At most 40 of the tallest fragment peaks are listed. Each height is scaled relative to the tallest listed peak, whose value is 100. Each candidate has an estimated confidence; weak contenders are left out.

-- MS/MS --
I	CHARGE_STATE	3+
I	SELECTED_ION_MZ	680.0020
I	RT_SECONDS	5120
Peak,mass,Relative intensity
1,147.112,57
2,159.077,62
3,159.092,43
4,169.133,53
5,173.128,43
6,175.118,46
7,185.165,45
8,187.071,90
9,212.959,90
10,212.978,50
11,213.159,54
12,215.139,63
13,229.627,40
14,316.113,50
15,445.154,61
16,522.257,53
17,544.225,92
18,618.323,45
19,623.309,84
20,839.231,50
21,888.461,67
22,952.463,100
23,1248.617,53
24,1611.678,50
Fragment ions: y1 +K 147.112; y4 +DM(+15.99)I 522.257; y5 +T 623.309; y8 +DTI 952.463; b2 +DA 187.071; b3 +E 316.113; b4 +E 445.154; b5 +V 544.225; y8-CH4SO 888.461; a2 159.077; internal VI-CO 185.165; internal VI 213.159; internal TI 215.139
Peptide call: DAEEVISQTIDTITDM(+15.99)IK
How sure: fairly confident, 90%
Modified residues: oxidation on M16
Calculated monoisotopic mass: 2036.9824 Da
Matched intensity: 61%
Protein: Collagen alpha-1(VI) chain (COL6A1, E1BI98)
Residues: 223-240
Observed mass: 2036.984 Da

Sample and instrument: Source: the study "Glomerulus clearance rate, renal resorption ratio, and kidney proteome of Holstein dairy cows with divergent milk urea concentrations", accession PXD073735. Species: Bos taurus. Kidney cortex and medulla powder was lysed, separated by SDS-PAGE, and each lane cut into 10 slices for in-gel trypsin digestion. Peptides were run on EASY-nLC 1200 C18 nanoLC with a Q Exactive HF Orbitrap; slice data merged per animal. The digestion used trypsin. The mass spectrometer was Q Exactive HF.